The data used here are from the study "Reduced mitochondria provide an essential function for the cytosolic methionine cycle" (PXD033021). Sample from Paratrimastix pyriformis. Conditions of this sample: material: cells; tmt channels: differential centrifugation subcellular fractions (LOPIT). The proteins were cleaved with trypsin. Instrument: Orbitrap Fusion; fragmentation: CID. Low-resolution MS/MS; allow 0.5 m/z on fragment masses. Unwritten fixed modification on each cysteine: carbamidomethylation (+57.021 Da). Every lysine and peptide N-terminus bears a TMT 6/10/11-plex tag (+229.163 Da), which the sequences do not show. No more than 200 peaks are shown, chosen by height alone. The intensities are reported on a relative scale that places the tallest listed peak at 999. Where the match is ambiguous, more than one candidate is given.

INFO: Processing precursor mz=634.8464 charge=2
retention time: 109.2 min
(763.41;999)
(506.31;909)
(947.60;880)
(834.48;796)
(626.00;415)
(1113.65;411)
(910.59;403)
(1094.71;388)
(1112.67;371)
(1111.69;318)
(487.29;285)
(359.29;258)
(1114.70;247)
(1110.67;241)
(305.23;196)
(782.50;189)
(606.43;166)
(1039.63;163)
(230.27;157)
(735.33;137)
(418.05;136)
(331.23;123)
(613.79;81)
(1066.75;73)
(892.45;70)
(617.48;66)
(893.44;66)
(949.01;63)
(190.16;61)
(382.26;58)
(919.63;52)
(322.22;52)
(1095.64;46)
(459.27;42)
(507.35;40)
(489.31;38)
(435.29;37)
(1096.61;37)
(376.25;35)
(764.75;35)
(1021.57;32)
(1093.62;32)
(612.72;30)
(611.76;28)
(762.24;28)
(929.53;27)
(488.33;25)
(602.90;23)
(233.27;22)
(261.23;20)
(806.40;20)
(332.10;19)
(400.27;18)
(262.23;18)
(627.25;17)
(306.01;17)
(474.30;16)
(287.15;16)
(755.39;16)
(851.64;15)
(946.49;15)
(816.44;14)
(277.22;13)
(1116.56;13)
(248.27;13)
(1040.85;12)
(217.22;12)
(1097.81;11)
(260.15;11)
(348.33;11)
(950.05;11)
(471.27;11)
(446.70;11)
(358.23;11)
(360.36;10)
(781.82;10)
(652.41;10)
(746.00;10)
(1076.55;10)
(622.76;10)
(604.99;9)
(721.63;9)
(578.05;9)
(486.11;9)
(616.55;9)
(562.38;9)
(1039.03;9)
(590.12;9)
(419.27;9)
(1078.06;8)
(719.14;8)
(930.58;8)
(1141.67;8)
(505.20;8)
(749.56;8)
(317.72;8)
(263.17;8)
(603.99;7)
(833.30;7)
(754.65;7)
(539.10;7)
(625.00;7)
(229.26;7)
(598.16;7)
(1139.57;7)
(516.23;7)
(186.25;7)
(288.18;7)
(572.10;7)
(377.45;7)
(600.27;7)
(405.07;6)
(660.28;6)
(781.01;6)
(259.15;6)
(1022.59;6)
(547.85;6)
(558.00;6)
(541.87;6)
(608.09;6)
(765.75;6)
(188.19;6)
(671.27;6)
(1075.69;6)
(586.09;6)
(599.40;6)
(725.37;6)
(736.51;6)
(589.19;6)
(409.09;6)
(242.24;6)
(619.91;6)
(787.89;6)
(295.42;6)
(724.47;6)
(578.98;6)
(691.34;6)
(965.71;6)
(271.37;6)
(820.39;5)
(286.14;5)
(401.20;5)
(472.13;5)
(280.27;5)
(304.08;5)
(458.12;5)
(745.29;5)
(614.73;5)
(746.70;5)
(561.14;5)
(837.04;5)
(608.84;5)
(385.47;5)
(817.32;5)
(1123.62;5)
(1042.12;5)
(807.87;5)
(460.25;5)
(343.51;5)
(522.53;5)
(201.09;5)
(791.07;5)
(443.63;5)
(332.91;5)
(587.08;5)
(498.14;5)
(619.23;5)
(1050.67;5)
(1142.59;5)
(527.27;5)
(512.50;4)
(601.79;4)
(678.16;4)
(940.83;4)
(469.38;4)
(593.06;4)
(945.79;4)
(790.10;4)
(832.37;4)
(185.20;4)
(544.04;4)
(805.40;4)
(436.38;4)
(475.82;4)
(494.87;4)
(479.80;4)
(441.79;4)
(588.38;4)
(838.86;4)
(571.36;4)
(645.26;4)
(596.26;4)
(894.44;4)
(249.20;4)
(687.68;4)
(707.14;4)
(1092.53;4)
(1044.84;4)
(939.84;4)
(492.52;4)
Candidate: EQFEALFR
Certainty: 99%
Could also be: none found
Mods: only the fixed ones
Molecular formula: C56[13C]4H90N13[15N]O16
Error: +1.5 ppm
Backbone bonds with an ion: 6 of 7
Protein match: Clathrin heavy chain (PAPYR_10260, A0ABQ8U846)
Protein positions: 357-364
Taxon: Paratrimastix pyriformis
Stretches of unproven order: F3-E4
Fragment annotation: 305.23 -> y2-NH3; 322.22 -> y2; 331.23 -> a1; 359.29 -> b1; 360.36 -> b1 M+1; 435.29 -> y3; 436.38 -> y3 M+1; 459.27 -> a2; 487.29 -> b2; 489.31 -> y4-NH3; 506.31 -> y4; 507.35 -> y4 M+1; 606.43 -> a3; 626.00 -> precursor-H2O^2+; 763.41 -> b4; 782.50 -> y6; 834.48 -> b5; 892.45 -> y7-H2O; 910.59 -> y7; 919.63 -> a6; 929.53 -> b6-H2O; 947.60 -> b6; 1094.71 -> b7; 1095.64 -> b7 M+1